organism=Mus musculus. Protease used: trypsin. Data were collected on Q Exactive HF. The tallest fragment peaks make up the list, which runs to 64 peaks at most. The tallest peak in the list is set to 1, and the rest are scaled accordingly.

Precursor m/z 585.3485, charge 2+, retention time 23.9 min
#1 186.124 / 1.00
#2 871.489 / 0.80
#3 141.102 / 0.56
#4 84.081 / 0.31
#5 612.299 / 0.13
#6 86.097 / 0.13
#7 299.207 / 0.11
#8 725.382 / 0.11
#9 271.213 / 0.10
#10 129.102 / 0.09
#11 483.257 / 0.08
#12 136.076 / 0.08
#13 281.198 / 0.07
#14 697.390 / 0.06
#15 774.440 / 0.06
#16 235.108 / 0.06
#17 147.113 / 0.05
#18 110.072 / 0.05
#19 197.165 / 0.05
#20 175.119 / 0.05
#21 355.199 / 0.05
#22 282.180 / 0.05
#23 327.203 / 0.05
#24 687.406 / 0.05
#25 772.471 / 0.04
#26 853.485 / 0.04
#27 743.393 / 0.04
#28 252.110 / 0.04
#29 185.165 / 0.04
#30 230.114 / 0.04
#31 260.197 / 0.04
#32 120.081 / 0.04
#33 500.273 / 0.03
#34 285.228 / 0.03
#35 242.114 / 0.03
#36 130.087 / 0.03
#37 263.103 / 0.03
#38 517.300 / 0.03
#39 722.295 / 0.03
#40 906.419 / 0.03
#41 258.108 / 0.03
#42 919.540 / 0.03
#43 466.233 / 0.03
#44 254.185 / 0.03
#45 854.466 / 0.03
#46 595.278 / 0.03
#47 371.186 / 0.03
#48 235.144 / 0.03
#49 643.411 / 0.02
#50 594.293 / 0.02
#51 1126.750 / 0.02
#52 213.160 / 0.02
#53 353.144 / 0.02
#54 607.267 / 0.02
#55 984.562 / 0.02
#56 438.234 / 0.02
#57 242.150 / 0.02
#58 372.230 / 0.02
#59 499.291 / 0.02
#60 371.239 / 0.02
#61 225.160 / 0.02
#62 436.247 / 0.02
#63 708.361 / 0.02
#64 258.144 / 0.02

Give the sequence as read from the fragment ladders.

A precursor at m/z 585.3485 with charge 2+ means a neutral mass of 1168.682 Da.

Stepping through the y ions from the C-terminus, beginning from water plus a proton (19.018):
y1 147.113: +128.095 = K
y2 260.197: +113.084 = L/I
y4 517.300: +257.103 = a gap (could be A + W, or C(+57.02) + P, or E + Q, in either order)
y6 687.406: +170.106 = a gap (could be A + V, or G + L/I, in either order)
y7 774.440: +87.034 = S
y8 871.489: +97.049 = P
y9 984.562: +113.073 = L/I
Mass difference, last y ion to MH+: 185.13 = K with the terminal +57.02

From the N-terminus, the b series, with one proton (1.007) as its origin:
b1 186.124: +185.117 = K with the terminal +57.02
b2 299.207: +113.083 = L/I

So far the sequence reads (cam)-KLPS[gap 170.106][gap 257.103]LK, with masses in place of the unread parts. L is written for L/I.

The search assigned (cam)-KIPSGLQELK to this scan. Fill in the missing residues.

170.106 Da is GL, whose residues add up to 170.106.
257.103 Da is QE, whose residues add up to 257.101.
Peptide mass: 1168.682 Da (calculated).

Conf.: 90%
Fragment ions: 84.081 = Imm-K-NH3 | 86.097 = Imm-L/I | 129.102 = y1-H2O+ | 130.087 = y1-NH3+ | 147.113 = y1+ | 186.124 = b1+ | 230.114 = internal-QE-CO | 242.114 = internal-PSG | 242.150 = internal-LQ | 258.108 = internal-QE | 258.144 = internal-SGL | 260.197 = y2+ | 271.213 = a2+ | 281.198 = b2-H2O+ | 282.180 = b2-NH3+ | 299.207 = b2+ | 327.203 = b6++ | 355.199 = internal-IPSG | 436.247 = y8++ | 483.257 = internal-PSGLQ | 499.291 = y4-H2O+ | 500.273 = y4-NH3+ | 517.300 = y4+ | 612.299 = internal-PSGLQE | 687.406 = y6+ | 774.440 = y7+ | 853.485 = y8-H2O+ | 854.466 = y8-NH3+ | 871.489 = y8+ | 984.562 = y9+